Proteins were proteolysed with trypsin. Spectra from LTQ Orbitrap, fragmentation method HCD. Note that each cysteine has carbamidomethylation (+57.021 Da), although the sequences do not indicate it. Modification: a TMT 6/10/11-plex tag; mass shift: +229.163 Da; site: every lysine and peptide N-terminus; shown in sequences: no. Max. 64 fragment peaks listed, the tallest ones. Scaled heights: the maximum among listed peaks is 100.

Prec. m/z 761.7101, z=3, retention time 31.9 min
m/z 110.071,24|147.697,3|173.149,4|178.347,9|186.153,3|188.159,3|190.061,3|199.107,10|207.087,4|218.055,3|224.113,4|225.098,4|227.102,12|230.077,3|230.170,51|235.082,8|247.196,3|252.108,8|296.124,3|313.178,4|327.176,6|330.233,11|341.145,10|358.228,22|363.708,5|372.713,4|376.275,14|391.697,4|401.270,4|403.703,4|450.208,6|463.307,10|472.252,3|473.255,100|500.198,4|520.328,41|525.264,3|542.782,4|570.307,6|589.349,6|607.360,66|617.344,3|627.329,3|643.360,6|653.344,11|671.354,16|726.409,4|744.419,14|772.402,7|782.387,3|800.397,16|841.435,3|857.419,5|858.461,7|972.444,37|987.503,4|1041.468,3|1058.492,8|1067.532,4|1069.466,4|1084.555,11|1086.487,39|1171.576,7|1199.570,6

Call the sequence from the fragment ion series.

Neutral precursor mass: 2282.108 Da, from m/z 761.7101 at charge 3+.

y series, reading in from the C-terminus, initial value water plus a proton (19.018):
y1 376.275: +357.257 = K(+229.16)
y2 463.307: +87.032 = S
y3 520.328: +57.021 = G
y4 607.360: +87.032 = S
y5 744.419: +137.059 = H
y6 858.461: +114.042 = N
y7 987.503: +129.042 = E
y8 1084.555: +97.052 = P
Gap between the last y ion and the whole peptide (MH+): 1198.56 = an unresolved gap

b ions read from the N-terminal end; the starting point is a proton (1.007):
b1 358.228: +357.221 = Q with the terminal +229.16
b2 473.255: +115.027 = D
b3 570.307: +97.052 = P
b4 671.354: +101.047 = T
b5 800.397: +129.043 = E
b6 857.419: +57.022 = G
b7 972.444: +115.025 = D
b8 1086.487: +114.043 = N
b9 1199.570: +113.083 = L/I

Answer: the peptide is QDPTEGDNLPENHSGSK, with calculated mass 2282.118 Da. The mass differences alone cannot distinguish L from I.

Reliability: 0.99
Ion assignments: 376.275 y1; 463.307 y2; 520.328 y3; 607.360 y4; 744.419 y5; 372.713 y5++; 858.461 y6; 987.503 y7; 1084.555 y8; 542.782 y8++; 358.228 b1; 473.255 b2; 570.307 b3; 671.354 b4; 800.397 b5; 857.419 b6; 972.444 b7; 1086.487 b8; 1199.570 b9; 589.349 y4-H2O; 726.409 y5-H2O; 363.708 y5-H2O++; 841.435 y6-NH3; 1067.532 y8-NH3; 653.344 b4-H2O; 782.387 b5-H2O; 1069.466 b8-NH3; 330.233 a1; 643.360 a4; 772.402 a5; 1058.492 a8; 1171.576 a9; 199.107 PT internal; 207.087 HS-H2O internal; 224.113 NH-CO internal; 225.098 HS internal; 227.102 PE internal; 230.077 DN internal; 252.108 NH internal; 341.145 PEN internal; 500.198 PTEGD internal; 110.071 immonium H; 230.170 cleaved tag